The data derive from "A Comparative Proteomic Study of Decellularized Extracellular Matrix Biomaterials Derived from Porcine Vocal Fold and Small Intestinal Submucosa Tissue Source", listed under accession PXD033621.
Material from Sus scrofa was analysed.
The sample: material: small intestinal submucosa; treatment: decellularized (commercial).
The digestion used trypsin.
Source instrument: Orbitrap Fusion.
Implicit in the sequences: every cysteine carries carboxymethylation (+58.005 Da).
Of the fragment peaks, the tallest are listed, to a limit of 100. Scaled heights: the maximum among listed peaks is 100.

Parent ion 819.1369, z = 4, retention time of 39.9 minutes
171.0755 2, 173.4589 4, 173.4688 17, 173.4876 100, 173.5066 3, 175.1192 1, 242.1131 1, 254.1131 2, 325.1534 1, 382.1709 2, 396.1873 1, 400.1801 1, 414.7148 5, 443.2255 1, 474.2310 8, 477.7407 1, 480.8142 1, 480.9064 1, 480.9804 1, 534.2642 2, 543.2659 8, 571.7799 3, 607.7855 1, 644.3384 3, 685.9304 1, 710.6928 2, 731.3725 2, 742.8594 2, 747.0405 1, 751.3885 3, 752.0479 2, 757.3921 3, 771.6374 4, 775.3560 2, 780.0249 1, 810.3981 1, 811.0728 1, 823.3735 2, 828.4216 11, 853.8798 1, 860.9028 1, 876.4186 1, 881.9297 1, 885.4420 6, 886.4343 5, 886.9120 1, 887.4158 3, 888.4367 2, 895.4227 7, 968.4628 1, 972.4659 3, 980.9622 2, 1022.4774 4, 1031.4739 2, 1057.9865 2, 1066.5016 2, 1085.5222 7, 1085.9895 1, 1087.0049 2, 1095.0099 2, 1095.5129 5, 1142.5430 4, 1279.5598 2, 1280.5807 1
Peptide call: GPSGPP[Oxidation]GP[Oxidation]DGNKGEP[Oxidation]GVLGAP[Oxidation]GTAGP[Oxidation]SGPSGLP[Oxidation]GER
Conf.: unlikely, 25%
Alternative assignments: GPSGP[Oxidation]P[Oxidation]GPDGNKGEP[Oxidation]GVLGAP[Oxidation]GTAGP[Oxidation]SGPSGLP[Oxidation]GER (unlikely, 5%)
Explained peaks (top candidate): y1 at 175.1192 | y4 at 474.2310 | y6 at 644.3384 | y7 at 731.3725 | y8 at 828.4216 | y8++ at 414.7148 | y9 at 885.4420 | y9++ at 443.2255 | y10 at 972.4659 | y11 at 1085.5222 | y11++ at 543.2659 | y12 at 1142.5430 | y12++ at 571.7799 | y16++ at 742.8594 | b3 at 242.1131 | b5 at 396.1873 | b14 at 1279.5598 | b20++ at 895.4227 | b24++ at 1066.5016 | b25++ at 1095.0099 | y10-H2O++ at 477.7407 | y11-H2O++ at 534.2642 | b20-NH3++ at 886.9120 | b23-NH3++ at 1022.4774 | b24-NH3++ at 1057.9865 | int GPP[Oxidation]G at 325.1534 | int P[Oxidation]GTAG at 400.1801 | b20-NH3++ isotope at 887.4158 | b25++ isotope at 1095.5129